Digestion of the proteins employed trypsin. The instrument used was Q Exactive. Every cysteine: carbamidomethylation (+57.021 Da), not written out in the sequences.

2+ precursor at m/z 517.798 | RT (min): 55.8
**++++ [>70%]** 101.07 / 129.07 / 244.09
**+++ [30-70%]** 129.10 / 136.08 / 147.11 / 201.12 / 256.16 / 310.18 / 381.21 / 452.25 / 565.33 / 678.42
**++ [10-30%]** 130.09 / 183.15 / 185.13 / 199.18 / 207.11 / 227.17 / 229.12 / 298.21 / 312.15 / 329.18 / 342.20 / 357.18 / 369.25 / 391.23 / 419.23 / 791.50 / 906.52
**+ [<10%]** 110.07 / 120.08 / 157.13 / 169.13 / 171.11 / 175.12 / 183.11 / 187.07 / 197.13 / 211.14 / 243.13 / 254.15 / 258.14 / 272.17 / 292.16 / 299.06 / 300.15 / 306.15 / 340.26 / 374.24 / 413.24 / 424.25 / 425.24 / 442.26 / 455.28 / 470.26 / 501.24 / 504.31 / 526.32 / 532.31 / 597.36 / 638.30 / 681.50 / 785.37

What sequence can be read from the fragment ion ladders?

From precursor m/z 517.798 and charge 2+, the neutral mass comes to 1033.581 Da.

y series from the C-terminal end, starting value H2O + H+ (19.018):
y1 147.11: +128.09 = K
y2 310.18: +163.07 = Y
y3 381.21: +71.03 = A
y4 452.25: +71.04 = A
y5 565.33: +113.08 = L/I
y6 678.42: +113.09 = L/I
y7 791.50: +113.08 = L/I
y8 906.52: +115.02 = D
From: last y ion; to: whole peptide (MH+); difference: 128.07 = a gap (could be Q, or A + G, in either order)

Here is the b series, read from the N-terminus and starting from a proton (1.007):
b? 129.07: +128.06 = a gap (could be Q, or A + G, in either order)
b? 244.09: +115.02 = D
b? 357.18: +113.09 = L/I
b? 470.26: +113.08 = L/I

These singly charged ions give only part of the sequence: [128.06 Da]DLLLAAYK. I and L are not distinguished.

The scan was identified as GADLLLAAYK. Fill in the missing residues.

GA weighs 128.059, for the gap of 128.06.
The whole peptide comes to 1033.581 Da, against 1033.581 measured.

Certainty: confident, 99%
Interpreted peaks:
- b2, 129.07
- y1-H2O, 129.10
- y1-NH3, 130.09
- Y immonium, 136.08
- y1, 147.11
- internal LA-CO, 157.13
- internal LA, 185.13
- internal AD, 187.07
- internal LL-CO, 199.18
- internal DL-CO, 201.12
- internal LL, 227.17
- internal DL, 229.12
- b3, 244.09
- internal LAA, 256.16
- y2-H2O, 292.16
- internal LLA, 298.21
- internal ADL, 300.15
- internal AAY, 306.15
- y2, 310.18
- a4, 329.18
- internal LLL, 340.26
- internal DLL, 342.20
- b4, 357.18
- internal LLAA, 369.25
- y3, 381.21
- internal ADLL, 413.24
- internal LAAY, 419.23
- y4, 452.25
- internal DLLL, 455.28
- b5, 470.26
- y5, 565.33
- y6, 678.42
- y7, 791.50
- y8, 906.52